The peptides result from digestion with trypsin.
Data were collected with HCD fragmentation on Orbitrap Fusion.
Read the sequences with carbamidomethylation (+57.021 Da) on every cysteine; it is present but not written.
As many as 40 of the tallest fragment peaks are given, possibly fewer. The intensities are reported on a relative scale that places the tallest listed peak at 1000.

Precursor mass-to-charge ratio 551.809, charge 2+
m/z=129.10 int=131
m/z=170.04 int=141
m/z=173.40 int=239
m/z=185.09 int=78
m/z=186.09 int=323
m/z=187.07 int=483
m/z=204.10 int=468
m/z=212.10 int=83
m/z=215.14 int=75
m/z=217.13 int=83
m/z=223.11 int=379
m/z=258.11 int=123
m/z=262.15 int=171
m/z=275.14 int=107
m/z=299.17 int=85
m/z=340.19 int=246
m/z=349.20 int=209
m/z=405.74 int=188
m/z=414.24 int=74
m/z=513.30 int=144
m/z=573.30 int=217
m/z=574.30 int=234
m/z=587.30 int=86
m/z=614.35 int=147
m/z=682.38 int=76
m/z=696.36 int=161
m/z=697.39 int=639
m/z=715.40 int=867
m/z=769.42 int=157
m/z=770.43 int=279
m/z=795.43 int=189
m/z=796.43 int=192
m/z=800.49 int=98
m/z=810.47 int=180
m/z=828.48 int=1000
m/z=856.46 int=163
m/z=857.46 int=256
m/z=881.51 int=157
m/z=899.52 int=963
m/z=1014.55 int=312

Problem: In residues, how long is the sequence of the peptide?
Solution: 11 residues in total.

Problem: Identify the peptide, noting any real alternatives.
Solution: KLGDVTTLANA (confidence 99%)

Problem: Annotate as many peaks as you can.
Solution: 186.09 -> y2-H2O, 187.07 -> y2-NH3, 204.10 -> y2, 215.14 -> int TL, 258.11 -> y3-NH3, 275.14 -> y3, 299.17 -> int LAN, 349.20 -> b7-H2O++, 405.74 -> b8-H2O++, 414.24 -> b4, 513.30 -> b5, 614.35 -> b6, 697.39 -> b7-H2O, 715.40 -> b7, 800.49 -> a8, 810.47 -> b8-H2O, 828.48 -> b8, 881.51 -> b9-H2O, 899.52 -> b9

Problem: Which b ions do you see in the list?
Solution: b4, b5, b6, b7, b8 and b9.

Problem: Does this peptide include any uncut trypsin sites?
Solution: Missed cleavage count: 1; located after K1.